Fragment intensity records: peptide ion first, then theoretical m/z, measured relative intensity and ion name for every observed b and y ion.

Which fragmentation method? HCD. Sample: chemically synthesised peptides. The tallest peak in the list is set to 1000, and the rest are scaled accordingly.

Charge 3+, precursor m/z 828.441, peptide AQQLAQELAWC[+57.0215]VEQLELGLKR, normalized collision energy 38
mass_to_charge:175.12; int:742; assignment:y1
mass_to_charge:200.10; int:1000; assignment:b2
mass_to_charge:303.21; int:59; assignment:y2
mass_to_charge:328.16; int:439; assignment:b3
mass_to_charge:416.30; int:41; assignment:y3
mass_to_charge:441.25; int:133; assignment:b4
mass_to_charge:473.32; int:367; assignment:y4
mass_to_charge:512.28; int:39; assignment:b5
mass_to_charge:586.40; int:291; assignment:y5
mass_to_charge:715.45; int:315; assignment:y6
mass_to_charge:765.91; int:48; assignment:y12++
mass_to_charge:828.53; int:243; assignment:y7
mass_to_charge:956.59; int:256; assignment:y8
mass_to_charge:1085.63; int:525; assignment:y9
mass_to_charge:1184.70; int:300; assignment:y10
mass_to_charge:1344.73; int:335; assignment:y11
mass_to_charge:1530.81; int:176; assignment:y12
mass_to_charge:1601.85; int:48; assignment:y13

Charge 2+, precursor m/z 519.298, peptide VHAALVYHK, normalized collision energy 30
mass_to_charge:147.11; int:121; assignment:y1
mass_to_charge:237.13; int:1000; assignment:b2
mass_to_charge:284.17; int:247; assignment:y2
mass_to_charge:308.17; int:277; assignment:b3
mass_to_charge:379.21; int:80; assignment:b4
mass_to_charge:446.25; int:41; assignment:b8++
mass_to_charge:447.24; int:155; assignment:y3
mass_to_charge:469.76; int:901; assignment:y8++
mass_to_charge:492.29; int:106; assignment:b5
mass_to_charge:546.30; int:86; assignment:y4
mass_to_charge:591.36; int:116; assignment:b6
mass_to_charge:659.39; int:90; assignment:y5
mass_to_charge:730.42; int:288; assignment:y6
mass_to_charge:754.42; int:108; assignment:b7
mass_to_charge:801.46; int:964; assignment:y7
mass_to_charge:891.48; int:22; assignment:b8
mass_to_charge:938.52; int:28; assignment:y8

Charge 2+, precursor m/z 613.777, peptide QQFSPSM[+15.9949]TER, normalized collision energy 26
mass_to_charge:175.12; int:15; assignment:y1
mass_to_charge:257.12; int:167; assignment:b2
mass_to_charge:368.67; int:281; assignment:y6++
mass_to_charge:404.19; int:47; assignment:b3
mass_to_charge:405.21; int:67; assignment:y3
mass_to_charge:412.18; int:136; assignment:y7++
mass_to_charge:485.72; int:49; assignment:y8++
mass_to_charge:491.22; int:16; assignment:b4
mass_to_charge:639.28; int:83; assignment:y5
mass_to_charge:736.33; int:1000; assignment:y6
mass_to_charge:823.36; int:393; assignment:y7
mass_to_charge:970.43; int:434; assignment:y8

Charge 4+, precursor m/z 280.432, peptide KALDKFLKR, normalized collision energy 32
mass_to_charge:175.12; int:1000; assignment:y1
mass_to_charge:200.14; int:121; assignment:b2
mass_to_charge:282.19; int:79; assignment:y4++
mass_to_charge:303.21; int:396; assignment:y2
mass_to_charge:416.30; int:584; assignment:y3
mass_to_charge:563.37; int:713; assignment:y4

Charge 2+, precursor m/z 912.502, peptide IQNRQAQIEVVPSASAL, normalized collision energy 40
mass_to_charge:132.10; int:96; assignment:y1
mass_to_charge:203.14; int:164; assignment:y2
mass_to_charge:242.15; int:163; assignment:b2
mass_to_charge:290.17; int:43; assignment:y3
mass_to_charge:356.19; int:99; assignment:b3
mass_to_charge:448.24; int:26; assignment:y5
mass_to_charge:476.77; int:76; assignment:b8++
mass_to_charge:512.29; int:206; assignment:b4
mass_to_charge:541.29; int:101; assignment:b9++
mass_to_charge:545.29; int:290; assignment:y6
mass_to_charge:640.35; int:65; assignment:b5
mass_to_charge:640.36; int:65; assignment:b11++
mass_to_charge:644.36; int:33; assignment:y7
mass_to_charge:711.39; int:154; assignment:b6
mass_to_charge:839.45; int:371; assignment:b7
mass_to_charge:952.53; int:93; assignment:b8
mass_to_charge:1081.57; int:1000; assignment:b9
mass_to_charge:1180.64; int:346; assignment:b10
mass_to_charge:1279.71; int:188; assignment:b11

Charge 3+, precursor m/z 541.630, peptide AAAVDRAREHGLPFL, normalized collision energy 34
mass_to_charge:132.10; int:150; assignment:y1
mass_to_charge:143.08; int:34; assignment:b2
mass_to_charge:214.12; int:17; assignment:b3
mass_to_charge:279.17; int:55; assignment:y2
mass_to_charge:313.19; int:4; assignment:b4
mass_to_charge:376.22; int:80; assignment:y3
mass_to_charge:406.23; int:14; assignment:b8++
mass_to_charge:428.21; int:3; assignment:b5
mass_to_charge:470.75; int:17; assignment:b9++
mass_to_charge:539.28; int:49; assignment:b10++
mass_to_charge:567.79; int:436; assignment:b11++
mass_to_charge:584.32; int:8; assignment:b6
mass_to_charge:598.34; int:15; assignment:y10++
mass_to_charge:624.33; int:1000; assignment:b12++
mass_to_charge:655.35; int:5; assignment:b7
mass_to_charge:655.85; int:4; assignment:y11++
mass_to_charge:672.86; int:60; assignment:b13++
mass_to_charge:683.39; int:3; assignment:y6
mass_to_charge:705.39; int:9; assignment:y12++
mass_to_charge:740.90; int:48; assignment:y13++
mass_to_charge:746.39; int:167; assignment:b14++
mass_to_charge:776.42; int:19; assignment:y14++
mass_to_charge:811.45; int:6; assignment:b8
mass_to_charge:940.50; int:7; assignment:b9

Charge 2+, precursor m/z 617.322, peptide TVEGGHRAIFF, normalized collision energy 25
mass_to_charge:166.09; int:118; assignment:y1
mass_to_charge:201.12; int:643; assignment:b2
mass_to_charge:313.15; int:600; assignment:y2
mass_to_charge:330.17; int:124; assignment:b3
mass_to_charge:369.19; int:33; assignment:b7++
mass_to_charge:387.19; int:18; assignment:b4
mass_to_charge:404.71; int:276; assignment:b8++
mass_to_charge:424.23; int:10; assignment:y7++
mass_to_charge:444.21; int:11; assignment:b5
mass_to_charge:452.74; int:136; assignment:y8++
mass_to_charge:461.25; int:811; assignment:b9++
mass_to_charge:497.28; int:9; assignment:y4
mass_to_charge:517.26; int:797; assignment:y9++
mass_to_charge:534.78; int:1000; assignment:b10++
mass_to_charge:566.80; int:147; assignment:y10++
mass_to_charge:581.27; int:49; assignment:b6
mass_to_charge:653.38; int:84; assignment:y5
mass_to_charge:737.37; int:44; assignment:b7
mass_to_charge:790.44; int:61; assignment:y6
mass_to_charge:808.41; int:68; assignment:b8
mass_to_charge:847.46; int:72; assignment:y7
mass_to_charge:904.48; int:321; assignment:y8
mass_to_charge:921.49; int:334; assignment:b9
mass_to_charge:1033.52; int:608; assignment:y9
mass_to_charge:1068.56; int:38; assignment:b10